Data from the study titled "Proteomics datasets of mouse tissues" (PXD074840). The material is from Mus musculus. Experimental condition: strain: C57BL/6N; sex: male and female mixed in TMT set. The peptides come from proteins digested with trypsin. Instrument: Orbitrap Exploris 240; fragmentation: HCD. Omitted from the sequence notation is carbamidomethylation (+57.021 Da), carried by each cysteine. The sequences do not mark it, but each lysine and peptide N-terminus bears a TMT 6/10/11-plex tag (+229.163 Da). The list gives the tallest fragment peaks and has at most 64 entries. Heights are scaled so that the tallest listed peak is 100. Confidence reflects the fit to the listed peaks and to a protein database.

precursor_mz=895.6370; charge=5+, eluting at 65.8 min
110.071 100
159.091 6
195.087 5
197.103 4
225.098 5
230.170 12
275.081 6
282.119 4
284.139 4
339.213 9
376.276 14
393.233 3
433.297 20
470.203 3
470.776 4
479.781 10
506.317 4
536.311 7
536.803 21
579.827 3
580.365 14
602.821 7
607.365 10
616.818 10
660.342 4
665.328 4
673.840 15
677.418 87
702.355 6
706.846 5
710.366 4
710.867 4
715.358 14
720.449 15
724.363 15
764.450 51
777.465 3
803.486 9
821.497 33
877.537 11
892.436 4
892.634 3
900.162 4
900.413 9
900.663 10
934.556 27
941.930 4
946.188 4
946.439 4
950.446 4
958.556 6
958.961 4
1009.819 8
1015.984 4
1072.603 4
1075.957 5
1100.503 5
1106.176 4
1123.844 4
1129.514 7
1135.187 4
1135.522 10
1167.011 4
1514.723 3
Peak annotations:
376.276  y1 +K
433.297  y2 +G
580.365  y3 +F
677.418  y4 +P
339.213  y4²⁺
764.450  y5 +S
877.537  y6 +L
934.556  y7 +G
536.311  y8²⁺ +H
579.827  y9²⁺ +S
1009.819  y25³⁺
393.233  b1 +Y
506.317  b2 +L
607.365  b3 +T
720.449  b4 +L
821.497  b5 +T
958.556  b6 +H
479.781  b6²⁺
1072.603  b7 +N
536.803  b7²⁺
616.818  b8²⁺ +C
673.840  b9²⁺ +N
724.363  b10²⁺ +T
958.961  b14²⁺
1015.984  b15²⁺ +N
1106.176  b26³⁺
1135.187  b27³⁺ +S
803.486  b5-H2O
470.776  b6-H2O²⁺
665.328  b9-NH3²⁺
715.358  b10-H2O²⁺
892.436  b13-H2O²⁺
950.446  b14-NH3²⁺
1100.503  b16-NH3²⁺
195.087  internal-HG
197.103  internal-SH-CO
225.098  internal-SH
275.081  internal-NC
282.119  internal-SHG
284.139  internal-PW
470.203  internal-PWAD
110.071  imm. H
159.091  imm. W
230.170  intact tag
1135.522  b27³⁺ 13C
Rank 1: YLTLTHNCNTPWADNWLVDRGDDEAESHGLSPFGK (confident)
PTMs: only the fixed ones
Chemical formula: C192[13C]8H295N51[15N]2O62S
Precursor mass error: -0.1 ppm
Matched intensity: 87%
Backbone bonds with an ion: 21 of 34
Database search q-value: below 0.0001
Neutral mass: 4473.149 Da
Order not shown by the fragments: P11-D14, W16-E26